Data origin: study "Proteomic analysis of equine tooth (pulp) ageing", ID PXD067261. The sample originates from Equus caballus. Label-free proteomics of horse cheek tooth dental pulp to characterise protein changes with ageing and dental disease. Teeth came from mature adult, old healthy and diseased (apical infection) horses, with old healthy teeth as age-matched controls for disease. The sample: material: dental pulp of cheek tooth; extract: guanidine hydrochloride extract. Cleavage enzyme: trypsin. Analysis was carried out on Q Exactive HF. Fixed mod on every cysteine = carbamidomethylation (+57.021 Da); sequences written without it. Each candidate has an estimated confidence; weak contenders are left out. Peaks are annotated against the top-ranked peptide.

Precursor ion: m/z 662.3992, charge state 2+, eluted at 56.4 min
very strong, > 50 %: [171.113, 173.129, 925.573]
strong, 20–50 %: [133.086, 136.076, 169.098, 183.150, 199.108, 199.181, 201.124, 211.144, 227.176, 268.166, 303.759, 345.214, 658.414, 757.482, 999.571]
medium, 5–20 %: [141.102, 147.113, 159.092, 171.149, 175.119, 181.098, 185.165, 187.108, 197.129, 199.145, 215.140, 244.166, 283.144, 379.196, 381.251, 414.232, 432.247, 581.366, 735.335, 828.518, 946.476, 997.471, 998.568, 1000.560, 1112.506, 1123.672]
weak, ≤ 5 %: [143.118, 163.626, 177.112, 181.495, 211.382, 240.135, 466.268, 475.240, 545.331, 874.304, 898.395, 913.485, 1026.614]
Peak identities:
147.113  y1
345.214  y3
432.247  y4
545.331  y5
658.414  y6
757.482  y7
828.518  y8
925.573  y9
1026.614  y10
1123.672  y11
201.124  b2
414.232  y4-H2O
173.129  a2
268.166  int PAV
381.251  int PAVL
466.268  int PTPAV
581.366  int PAVLLS
Call: SLPTPAVLLSPTK
Certainty: near certain
Other contenders: none in contention
Calculated mass: 1322.7810 Da
Error: +2.2 ppm
Bond coverage: 10 of 12
Species: Equus caballus